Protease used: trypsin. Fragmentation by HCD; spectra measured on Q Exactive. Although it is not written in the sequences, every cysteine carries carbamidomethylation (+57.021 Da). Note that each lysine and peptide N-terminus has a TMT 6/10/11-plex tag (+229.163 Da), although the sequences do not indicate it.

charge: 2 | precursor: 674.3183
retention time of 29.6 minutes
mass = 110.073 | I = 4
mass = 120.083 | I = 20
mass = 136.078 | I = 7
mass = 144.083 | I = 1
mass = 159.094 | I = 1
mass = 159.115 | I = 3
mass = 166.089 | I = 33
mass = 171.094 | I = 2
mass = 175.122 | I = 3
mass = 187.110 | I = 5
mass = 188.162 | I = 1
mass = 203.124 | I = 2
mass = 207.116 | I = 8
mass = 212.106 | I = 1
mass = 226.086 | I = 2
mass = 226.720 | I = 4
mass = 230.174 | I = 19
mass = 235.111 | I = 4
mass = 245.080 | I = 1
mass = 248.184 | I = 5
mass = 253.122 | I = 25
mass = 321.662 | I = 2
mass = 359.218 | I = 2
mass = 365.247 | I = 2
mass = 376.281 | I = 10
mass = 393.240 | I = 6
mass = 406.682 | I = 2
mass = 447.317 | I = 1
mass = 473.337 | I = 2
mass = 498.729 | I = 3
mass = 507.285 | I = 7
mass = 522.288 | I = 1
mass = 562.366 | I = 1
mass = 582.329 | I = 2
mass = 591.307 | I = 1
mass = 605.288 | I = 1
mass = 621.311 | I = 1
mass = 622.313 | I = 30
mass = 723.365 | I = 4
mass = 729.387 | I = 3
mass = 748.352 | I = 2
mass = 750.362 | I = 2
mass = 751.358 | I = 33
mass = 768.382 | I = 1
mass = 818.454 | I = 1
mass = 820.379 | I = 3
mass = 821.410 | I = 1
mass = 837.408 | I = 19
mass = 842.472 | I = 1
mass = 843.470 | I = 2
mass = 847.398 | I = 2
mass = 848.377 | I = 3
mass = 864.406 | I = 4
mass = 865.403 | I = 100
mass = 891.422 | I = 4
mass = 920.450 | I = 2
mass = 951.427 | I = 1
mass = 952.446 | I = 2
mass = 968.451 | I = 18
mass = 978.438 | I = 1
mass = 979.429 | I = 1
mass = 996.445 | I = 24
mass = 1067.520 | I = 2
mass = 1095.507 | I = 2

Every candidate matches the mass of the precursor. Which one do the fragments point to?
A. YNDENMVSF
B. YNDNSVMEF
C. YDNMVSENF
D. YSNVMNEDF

Best fit: A
Matched fragment ions of the b and y series: 9 for A, 4 for B, 3 for C and 3 for D.

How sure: confident, 99%
Annotation:
ion	m/z
y1	166.09
y2	253.12
b1	393.24
b2	507.29
b3	622.31
b4	751.36
b5	865.40
b6	996.45
b7	1095.51
y2-H2O	235.11
b3-NH3	605.29
b5-H2O	847.40
b5-NH3	848.38
b6-H2O	978.44
a1	365.25
a4	723.37
a5	837.41
a6	968.45
a7	1067.52
internal VS-CO	159.12
internal VS	187.11
internal DE	245.08
Imm-F	120.08
Imm-Y	136.08
tag ion	230.17
b6-H2O 13C	979.43